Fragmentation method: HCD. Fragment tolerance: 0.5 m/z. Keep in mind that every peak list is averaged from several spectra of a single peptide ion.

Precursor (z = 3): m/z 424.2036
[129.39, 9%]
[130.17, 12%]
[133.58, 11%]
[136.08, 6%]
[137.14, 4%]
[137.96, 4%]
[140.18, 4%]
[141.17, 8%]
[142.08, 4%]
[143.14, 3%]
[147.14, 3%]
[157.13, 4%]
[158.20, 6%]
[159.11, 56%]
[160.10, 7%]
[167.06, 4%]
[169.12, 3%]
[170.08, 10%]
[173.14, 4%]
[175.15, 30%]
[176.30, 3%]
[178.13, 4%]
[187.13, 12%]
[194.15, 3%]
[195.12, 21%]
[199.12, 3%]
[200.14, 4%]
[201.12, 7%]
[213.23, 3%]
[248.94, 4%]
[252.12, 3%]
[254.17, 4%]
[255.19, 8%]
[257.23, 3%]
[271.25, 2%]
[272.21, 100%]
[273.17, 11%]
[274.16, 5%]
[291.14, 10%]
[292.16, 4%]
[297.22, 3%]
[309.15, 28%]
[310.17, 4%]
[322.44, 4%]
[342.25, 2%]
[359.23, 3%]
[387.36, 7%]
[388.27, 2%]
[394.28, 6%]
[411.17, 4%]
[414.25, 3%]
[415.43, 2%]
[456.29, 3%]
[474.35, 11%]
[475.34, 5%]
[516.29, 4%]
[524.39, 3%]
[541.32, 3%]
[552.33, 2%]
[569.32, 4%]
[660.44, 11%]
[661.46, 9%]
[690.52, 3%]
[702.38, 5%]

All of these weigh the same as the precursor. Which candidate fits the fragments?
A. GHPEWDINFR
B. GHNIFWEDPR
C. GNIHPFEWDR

B = GHNIFWEDPR. Matched b and y fragment ions: 5 for A, 9 for B and 1 for C.

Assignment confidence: 99%
What each peak is:
ion	m/z
y(1)-H2O	157.13
imm(W)	159.11
y(1)	175.15
b(2)	195.12
y(2)-H2O	254.17
y(2)-NH3	255.19
y(2)	272.21
b(3)-H2O	291.14
b(3)	309.15
y(4)	516.29
b(5)	569.32
y(5)	702.38